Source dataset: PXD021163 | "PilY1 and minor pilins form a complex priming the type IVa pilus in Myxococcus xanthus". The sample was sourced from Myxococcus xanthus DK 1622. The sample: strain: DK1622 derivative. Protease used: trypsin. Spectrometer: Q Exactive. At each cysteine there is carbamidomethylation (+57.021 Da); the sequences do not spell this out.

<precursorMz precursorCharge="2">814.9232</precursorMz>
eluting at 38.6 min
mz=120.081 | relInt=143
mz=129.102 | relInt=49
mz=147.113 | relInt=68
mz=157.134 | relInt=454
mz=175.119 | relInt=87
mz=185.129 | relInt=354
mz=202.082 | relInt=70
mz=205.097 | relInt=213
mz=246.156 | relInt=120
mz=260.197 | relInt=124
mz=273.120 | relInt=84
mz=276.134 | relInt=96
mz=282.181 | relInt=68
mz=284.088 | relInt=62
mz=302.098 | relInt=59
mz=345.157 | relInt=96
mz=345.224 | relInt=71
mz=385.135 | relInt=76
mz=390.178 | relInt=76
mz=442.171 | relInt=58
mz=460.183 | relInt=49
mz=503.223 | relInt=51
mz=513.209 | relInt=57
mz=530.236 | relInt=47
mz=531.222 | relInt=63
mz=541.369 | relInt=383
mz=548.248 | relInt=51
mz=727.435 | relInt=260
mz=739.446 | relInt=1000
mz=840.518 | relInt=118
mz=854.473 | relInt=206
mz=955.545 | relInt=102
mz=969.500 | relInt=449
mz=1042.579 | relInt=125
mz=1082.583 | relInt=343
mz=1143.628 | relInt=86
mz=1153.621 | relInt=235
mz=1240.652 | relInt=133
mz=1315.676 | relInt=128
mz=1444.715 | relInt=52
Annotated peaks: 129.102 [y1-H2O]; 147.113 [y1]; 157.134 [a2]; 185.129 [b2]; 260.197 [y2]; 282.181 [int. PAI]; 284.088 [int. EGD-H2O]; 302.098 [int. EGD]; 541.369 [y5]; 727.435 [y7]; 840.518 [y8]; 955.545 [y9]; 1042.579 [y10]; 1143.628 [y11]; 1240.652 [y12-H2O]; 1315.676 [y13]; 1444.715 [y14]
Possible peptides: {"ALEGDTSDIGEPAILK": 0.99}
Molecular formula: C70H117N17O27 | Calculated monoisotopic mass: 1627.8305 Da | Bond coverage: 10 of 15 | Precursor neutral mass: 1627.832 Da | Residues the ladder does not order: A1-L2, G4-D5, G10-E11, P12-I14
Apparently also in the isolation window: FGANSAIDDPTPVVAR (2+, m/z 815.41): 175.119 [y1]; 205.097 [b2]; 246.156 [y2]; 276.134 [b3]; 345.224 [y3]; 390.178 [b4]; 548.248 [b6]; 739.446 [y7]; 854.473 [y8]; 969.500 [y9]; 1082.583 [y10]; 1153.621 [y11]